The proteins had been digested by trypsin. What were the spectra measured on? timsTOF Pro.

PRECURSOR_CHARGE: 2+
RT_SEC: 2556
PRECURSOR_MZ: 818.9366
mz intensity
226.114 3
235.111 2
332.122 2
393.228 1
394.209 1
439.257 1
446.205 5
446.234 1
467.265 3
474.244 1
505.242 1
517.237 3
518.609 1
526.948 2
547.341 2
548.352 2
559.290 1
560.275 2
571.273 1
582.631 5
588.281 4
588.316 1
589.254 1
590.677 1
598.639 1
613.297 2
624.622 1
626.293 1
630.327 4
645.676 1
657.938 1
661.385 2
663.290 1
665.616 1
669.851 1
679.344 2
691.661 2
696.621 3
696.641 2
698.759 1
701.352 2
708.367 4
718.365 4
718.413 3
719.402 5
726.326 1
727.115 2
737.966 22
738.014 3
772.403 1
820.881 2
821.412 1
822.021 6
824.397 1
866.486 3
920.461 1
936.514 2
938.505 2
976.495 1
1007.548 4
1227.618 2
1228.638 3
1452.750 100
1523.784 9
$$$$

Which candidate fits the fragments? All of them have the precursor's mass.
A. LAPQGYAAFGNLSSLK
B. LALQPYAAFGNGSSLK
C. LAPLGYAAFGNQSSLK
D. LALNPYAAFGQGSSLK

A

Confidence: almost certain
Ions assigned:
446.205	internal PQGY
467.265	b_5+
517.237	internal PQGYA
547.341	y_5+
588.281	internal PQGYAA
613.297	b_6-NH3+
630.327	b_6+
661.385	y_6+
669.851	y_13-NH3++
701.352	b_7+
718.365	y_14-NH3++
718.413	y_7+
772.403	b_8+
936.514	y_9+
976.495	b_10+
1007.548	y_10+
1227.618	y_12+
1452.750	y_14+
1523.784	y_15+